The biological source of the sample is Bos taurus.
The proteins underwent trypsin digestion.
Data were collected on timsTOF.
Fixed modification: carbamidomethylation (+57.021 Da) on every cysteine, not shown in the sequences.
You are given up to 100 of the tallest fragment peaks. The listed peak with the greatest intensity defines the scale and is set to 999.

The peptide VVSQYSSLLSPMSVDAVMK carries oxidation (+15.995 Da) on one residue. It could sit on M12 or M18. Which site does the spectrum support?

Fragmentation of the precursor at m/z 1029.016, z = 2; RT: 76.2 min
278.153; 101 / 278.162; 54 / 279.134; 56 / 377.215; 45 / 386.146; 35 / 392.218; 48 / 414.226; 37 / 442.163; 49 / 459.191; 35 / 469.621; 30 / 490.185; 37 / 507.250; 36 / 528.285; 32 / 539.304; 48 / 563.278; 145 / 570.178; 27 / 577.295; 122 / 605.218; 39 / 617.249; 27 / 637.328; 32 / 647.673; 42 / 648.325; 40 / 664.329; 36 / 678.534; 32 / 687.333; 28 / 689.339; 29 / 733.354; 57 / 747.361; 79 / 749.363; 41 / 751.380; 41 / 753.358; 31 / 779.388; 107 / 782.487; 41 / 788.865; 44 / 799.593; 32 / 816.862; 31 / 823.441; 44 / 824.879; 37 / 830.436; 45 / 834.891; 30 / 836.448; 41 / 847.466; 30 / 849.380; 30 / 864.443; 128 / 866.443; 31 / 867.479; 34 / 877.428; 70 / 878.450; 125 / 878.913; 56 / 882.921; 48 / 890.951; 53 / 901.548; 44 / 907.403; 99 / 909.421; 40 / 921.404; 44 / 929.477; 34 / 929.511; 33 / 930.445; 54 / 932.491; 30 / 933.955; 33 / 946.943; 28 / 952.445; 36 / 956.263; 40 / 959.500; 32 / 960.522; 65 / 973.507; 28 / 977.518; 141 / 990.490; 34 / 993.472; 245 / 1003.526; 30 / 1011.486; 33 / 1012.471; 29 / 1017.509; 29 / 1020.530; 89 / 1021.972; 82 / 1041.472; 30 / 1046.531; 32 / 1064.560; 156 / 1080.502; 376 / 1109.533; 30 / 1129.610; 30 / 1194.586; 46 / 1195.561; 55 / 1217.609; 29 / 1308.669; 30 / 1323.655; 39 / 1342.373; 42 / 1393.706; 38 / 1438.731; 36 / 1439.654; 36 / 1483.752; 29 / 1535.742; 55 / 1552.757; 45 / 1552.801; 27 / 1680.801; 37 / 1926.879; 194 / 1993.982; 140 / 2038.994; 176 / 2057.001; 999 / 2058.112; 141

The site of modification is M12; the peptide is VVSQYSSLLSPM(ox)SVDAVMK. There is a fit between y2 at 278.153, y3 at 377.215 and y5 at 563.278 and M12, and none between y2 at 278.153, y3 at 377.215 and y5 at 563.278 and M18.

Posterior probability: 0.99
Fragment assignments:
278.15: y2
377.22: y3
563.28: y5
993.47: y9
1080.50: y10
1393.71: y13
577.30: b5
664.33: b6
864.44: b8
977.52: b9
1064.56: b10
1308.67: b12
1680.80: b16
929.48: y9-CH4SO
877.43: y16-H2O++
733.35: b7-H2O
1046.53: b10-H2O
836.45: a8